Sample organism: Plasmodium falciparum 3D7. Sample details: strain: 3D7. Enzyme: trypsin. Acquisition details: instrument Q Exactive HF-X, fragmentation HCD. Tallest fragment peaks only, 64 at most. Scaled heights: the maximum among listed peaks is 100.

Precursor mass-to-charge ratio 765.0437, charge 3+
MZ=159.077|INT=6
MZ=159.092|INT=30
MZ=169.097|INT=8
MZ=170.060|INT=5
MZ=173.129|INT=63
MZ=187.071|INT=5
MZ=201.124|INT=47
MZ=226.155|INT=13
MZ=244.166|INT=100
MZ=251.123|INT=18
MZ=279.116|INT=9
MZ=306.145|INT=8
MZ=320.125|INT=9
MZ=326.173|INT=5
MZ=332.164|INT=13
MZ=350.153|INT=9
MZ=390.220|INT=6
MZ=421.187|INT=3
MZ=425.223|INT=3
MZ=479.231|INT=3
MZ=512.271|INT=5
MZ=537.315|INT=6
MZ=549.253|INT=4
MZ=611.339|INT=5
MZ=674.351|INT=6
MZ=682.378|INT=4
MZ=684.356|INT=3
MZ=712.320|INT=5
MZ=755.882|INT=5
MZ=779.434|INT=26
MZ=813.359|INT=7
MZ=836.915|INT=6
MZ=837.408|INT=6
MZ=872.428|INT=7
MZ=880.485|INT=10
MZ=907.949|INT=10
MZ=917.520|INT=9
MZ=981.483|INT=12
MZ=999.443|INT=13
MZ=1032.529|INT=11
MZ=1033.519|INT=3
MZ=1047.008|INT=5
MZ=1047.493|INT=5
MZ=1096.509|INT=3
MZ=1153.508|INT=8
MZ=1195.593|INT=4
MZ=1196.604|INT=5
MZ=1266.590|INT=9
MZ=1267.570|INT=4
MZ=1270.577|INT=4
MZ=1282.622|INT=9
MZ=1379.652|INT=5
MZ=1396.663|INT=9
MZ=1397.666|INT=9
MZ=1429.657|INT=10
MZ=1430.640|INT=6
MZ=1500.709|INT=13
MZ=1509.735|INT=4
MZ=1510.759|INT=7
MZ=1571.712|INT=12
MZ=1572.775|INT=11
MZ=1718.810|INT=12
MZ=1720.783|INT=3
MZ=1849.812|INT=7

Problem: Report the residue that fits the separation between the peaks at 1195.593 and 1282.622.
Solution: Taking the difference yields 87.029, in agreement with serine (S), residue mass 87.032.

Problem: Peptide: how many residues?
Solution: Length: 20 residues.

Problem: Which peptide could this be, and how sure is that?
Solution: SLMFAAYLNSYDTTLSRDPK [almost certain]

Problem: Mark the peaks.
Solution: 244.166 is y2, 173.129 is a2, 201.124 is b2, 251.123 is MF-28 internal, 332.164 is b3, 226.155 is y2-18, 981.483 is y17(2+), 1032.529 is y9, 907.949 is y16(2+), 1282.622 is y11, 350.153 is MFA internal, 1397.666 is y12 isotope, 1396.663 is y12, 917.520 is y8, 279.116 is MF internal, 306.145 is AAY internal, 872.428 is y15(2+), 836.915 is y14(2+), 1047.008 is y18(2+), 1196.604 is y10 isotope, 1379.652 is y12-17, 1509.735 is y13, 1195.593 is y10, 479.231 is b4, 421.187 is MFAA internal

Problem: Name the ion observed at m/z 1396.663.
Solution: The signal at m/z 1396.663 is annotated y12: the last 12 residues (NSYDTTLSRDPK), charge 1+.

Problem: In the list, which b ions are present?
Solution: b2, b3 and b4.

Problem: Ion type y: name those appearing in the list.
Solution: y2, y8, y9, y10, y11, y12, y13, y14, y15, y16, y17 and y18.